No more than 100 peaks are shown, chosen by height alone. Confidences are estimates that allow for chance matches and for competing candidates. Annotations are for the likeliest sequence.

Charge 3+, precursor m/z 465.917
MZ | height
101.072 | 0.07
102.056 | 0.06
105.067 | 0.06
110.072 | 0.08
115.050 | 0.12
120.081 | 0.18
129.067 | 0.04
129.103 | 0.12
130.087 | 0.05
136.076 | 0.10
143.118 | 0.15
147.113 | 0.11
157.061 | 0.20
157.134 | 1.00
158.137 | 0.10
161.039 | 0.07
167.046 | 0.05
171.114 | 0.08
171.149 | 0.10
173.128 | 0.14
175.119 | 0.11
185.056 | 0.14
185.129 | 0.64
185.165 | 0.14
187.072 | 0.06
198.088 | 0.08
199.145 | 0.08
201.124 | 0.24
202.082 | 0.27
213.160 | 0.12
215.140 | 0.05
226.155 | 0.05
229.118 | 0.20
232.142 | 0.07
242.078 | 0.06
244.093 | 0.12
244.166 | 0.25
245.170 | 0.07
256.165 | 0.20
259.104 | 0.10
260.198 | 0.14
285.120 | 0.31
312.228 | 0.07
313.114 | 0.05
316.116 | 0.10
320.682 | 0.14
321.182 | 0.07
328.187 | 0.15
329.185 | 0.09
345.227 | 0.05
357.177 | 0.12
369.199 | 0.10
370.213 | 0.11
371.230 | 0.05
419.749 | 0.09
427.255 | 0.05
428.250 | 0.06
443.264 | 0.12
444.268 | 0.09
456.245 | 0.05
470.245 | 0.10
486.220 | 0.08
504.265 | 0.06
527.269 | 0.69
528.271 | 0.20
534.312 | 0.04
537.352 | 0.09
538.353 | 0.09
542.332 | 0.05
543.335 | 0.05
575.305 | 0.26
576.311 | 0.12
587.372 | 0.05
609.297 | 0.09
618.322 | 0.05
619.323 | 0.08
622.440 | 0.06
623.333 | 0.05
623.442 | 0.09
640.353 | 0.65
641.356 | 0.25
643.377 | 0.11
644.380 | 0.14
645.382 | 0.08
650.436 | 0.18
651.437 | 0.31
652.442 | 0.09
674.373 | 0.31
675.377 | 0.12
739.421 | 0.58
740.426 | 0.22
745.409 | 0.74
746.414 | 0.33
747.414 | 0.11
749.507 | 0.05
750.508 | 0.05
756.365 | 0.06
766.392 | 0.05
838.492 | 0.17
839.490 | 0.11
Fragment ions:
| m/z | ion |
|---|---|
| 110.072 | H immonium |
| 175.119 | y1 |
| 185.056 | b2-17 |
| 202.082 | b2 |
| 232.142 | y2 |
| 242.078 | b3-17 |
| 244.093 | GAD internal |
| 259.104 | b3 |
| 312.228 | LVV internal |
| 313.114 | b4-17 |
| 320.682 | y6^2+ |
| 321.182 | y6^2+ 13C |
| 328.187 | DLV internal |
| 357.177 | GADL internal |
| 369.199 | y3 |
| 370.213 | y7^2+ |
| 371.230 | VLGT internal |
| 419.749 | y8^2+ |
| 427.255 | DLVV internal |
| 470.245 | y4 |
| 527.269 | y5 |
| 528.271 | y5 13C |
| 640.353 | y6 |
| 641.356 | y6 13C |
| 739.421 | y7 |
| 740.426 | y7 13C |
| 838.492 | y8 |
| 839.490 | y8 13C |
Sequences that fit: {"SNGADLVVLGTHGR": "99%"}
Formula: C58H98N20O20
Calculated mass: 1394.7266 Da
Intensity explained: 33%
Backbone bonds with an ion: 10 of 13
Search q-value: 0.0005
Source protein: Universal stress family protein (C7S16_6203, A0AAW9CMM7)
Taxon: Burkholderia thailandensis
Measured neutral mass: 1394.729 Da
Residues the ladder does not order: S1-N2, A4-L6

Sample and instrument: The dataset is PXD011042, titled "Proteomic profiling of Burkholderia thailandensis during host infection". Organisms in this study: Homo sapiens and Burkholderia thailandensis. Conditions of this sample: extract: total lysate (input); fraction: gel band 9. enzyme=trypsin. The instrument was Q Exactive.